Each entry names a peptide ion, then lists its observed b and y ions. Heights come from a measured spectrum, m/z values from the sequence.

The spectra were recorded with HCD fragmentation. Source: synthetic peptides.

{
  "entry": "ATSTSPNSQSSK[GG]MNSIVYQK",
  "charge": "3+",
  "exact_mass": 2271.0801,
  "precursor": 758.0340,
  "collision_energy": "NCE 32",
  "mz_array": [147.113, 173.092, 275.171, 438.235, 537.303, 650.387, 737.419, 807.401, 851.462, 864.423, 912.949, 956.465, 982.503, 1006.989, 1050.505, 1224.641, 1311.673, 1398.705],
  "intensity_array": [16, 36, 16, 51, 30, 9, 19, 11, 27, 10, 100, 28, 26, 8, 22, 8, 14, 18],
  "ion": ["y1+", "b2+", "y2+", "y3+", "y4+", "y5+", "y6+", "y13++", "y7+", "y14++", "y15++", "y16++", "y8+", "y17++", "y18++", "y9+", "y10+", "y11+"]
}

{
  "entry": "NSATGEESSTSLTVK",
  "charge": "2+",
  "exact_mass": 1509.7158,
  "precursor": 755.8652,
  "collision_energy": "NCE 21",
  "mz_array": [147.113, 202.082, 246.181, 273.119, 347.229, 374.167, 431.188, 460.313, 547.345, 560.231, 619.809, 648.393, 655.328, 689.274, 698.844, 735.425, 776.306, 822.457, 863.338, 951.499, 964.385, 1051.417, 1080.542, 1137.563, 1164.501, 1238.611, 1265.549, 1309.648, 1364.618],
  "intensity_array": [14, 53, 11, 57, 28, 60, 7, 9, 14, 22, 19, 15, 53, 17, 17, 25, 9, 52, 4, 61, 2, 4, 23, 100, 5, 98, 6, 26, 3],
  "ion": ["y1+", "b2+", "y2+", "b3+", "y3+", "b4+", "b5+", "y4+", "y5+", "b6+", "y12++", "y6+", "y13++", "b7+", "y14++", "y7+", "b8+", "y8+", "b9+", "y9+", "b10+", "b11+", "y10+", "y11+", "b12+", "y12+", "b13+", "y13+", "b14+"]
}

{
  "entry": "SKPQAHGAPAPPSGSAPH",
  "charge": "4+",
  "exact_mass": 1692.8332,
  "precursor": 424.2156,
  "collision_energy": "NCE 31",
  "mz_array": [156.077, 157.097, 216.134, 236.126, 253.130, 324.167, 325.174, 326.656, 353.685, 375.182, 389.204, 411.199, 437.730, 441.246, 468.220, 473.249, 512.283, 521.775, 555.252, 649.342, 652.305, 749.358, 777.400, 945.490],
  "intensity_array": [28, 1, 22, 3, 72, 6, 2, 9, 5, 19, 49, 4, 24, 1, 14, 100, 1, 3, 22, 2, 31, 1, 18, 2],
  "ion": ["y1+", "b3++", "b2+", "b7+++", "y2+", "y3+", "b6++", "y7++", "b7++", "y8++", "b8++", "y4+", "b9++", "b4+", "y5+", "b10++", "b5+", "b11++", "y6+", "b6+", "y7+", "y8+", "b8+", "b10+"]
}

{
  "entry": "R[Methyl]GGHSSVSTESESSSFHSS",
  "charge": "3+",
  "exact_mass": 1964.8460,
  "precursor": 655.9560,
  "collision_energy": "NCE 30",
  "mz_array": [211.617, 255.133, 298.649, 330.141, 348.183, 391.699, 422.226, 442.223, 477.209, 506.744, 509.258, 550.260, 564.241, 596.290, 614.781, 651.273, 658.297, 695.358, 738.305, 782.390, 867.348, 883.438, 954.380, 1012.481, 1083.422, 1184.470, 1271.502],
  "intensity_array": [5, 25, 98, 41, 87, 66, 41, 25, 10, 47, 10, 36, 20, 35, 32, 31, 22, 63, 66, 27, 49, 8, 100, 27, 34, 42, 55],
  "ion": ["b4++", "b5++", "b6++", "y3+", "b7++", "b8++", "b4+", "b9++", "y4+", "b10++", "b5+", "b11++", "y5+", "b6+", "b12++", "y6+", "b13++", "b7+", "y7+", "b8+", "y8+", "b9+", "y9+", "b10+", "y10+", "y11+", "y12+"]
}

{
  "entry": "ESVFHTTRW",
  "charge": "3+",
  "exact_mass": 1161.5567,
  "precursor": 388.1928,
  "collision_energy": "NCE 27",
  "mz_array": [205.097, 217.082, 350.680, 361.198, 424.214, 462.246, 473.748, 517.264, 563.294, 700.353, 847.421],
  "intensity_array": [13, 2, 66, 4, 100, 10, 27, 19, 72, 20, 8],
  "ion": ["y1+", "b2+", "y5++", "y2+", "y6++", "y3+", "y7++", "y8++", "y4+", "y5+", "y6+"]
}

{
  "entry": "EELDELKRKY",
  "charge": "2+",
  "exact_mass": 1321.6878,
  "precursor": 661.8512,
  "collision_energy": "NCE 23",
  "mz_array": [259.092, 310.176, 372.177, 418.753, 466.277, 476.267, 487.203, 532.809, 571.314, 594.372, 597.330, 616.246, 707.456, 729.330, 836.499, 951.526, 1013.526, 1064.610],
  "intensity_array": [17, 8, 5, 8, 18, 7, 9, 58, 100, 17, 23, 8, 18, 3, 24, 25, 8, 17],
  "ion": ["b2+", "y2+", "b3+", "y6++", "y3+", "y7++", "b4+", "y8++", "b9++", "y4+", "y9++", "b5+", "y5+", "b6+", "y6+", "y7+", "b8+", "y8+"]
}

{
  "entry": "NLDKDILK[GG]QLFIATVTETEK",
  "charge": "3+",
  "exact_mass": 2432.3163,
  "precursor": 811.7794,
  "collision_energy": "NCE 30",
  "mz_array": [147.113, 228.134, 343.161, 377.203, 506.246, 527.798, 586.283, 591.828, 607.293, 648.370, 699.367, 706.362, 721.904, 807.409, 811.443, 812.451, 878.447, 991.531, 1054.589, 1103.602, 1138.599, 1251.683, 1379.742],
  "intensity_array": [5, 27, 9, 12, 7, 9, 14, 8, 28, 19, 38, 19, 19, 49, 24, 86, 100, 82, 12, 12, 85, 25, 8],
  "ion": ["y1+", "b2+", "b3+", "y3+", "y4+", "b8++", "b5+", "b9++", "y5+", "b10++", "b6+", "y6+", "b11++", "y7+", "y13++", "b7+", "y8+", "y9+", "b8+", "y18++", "y10+", "y11+", "y12+"]
}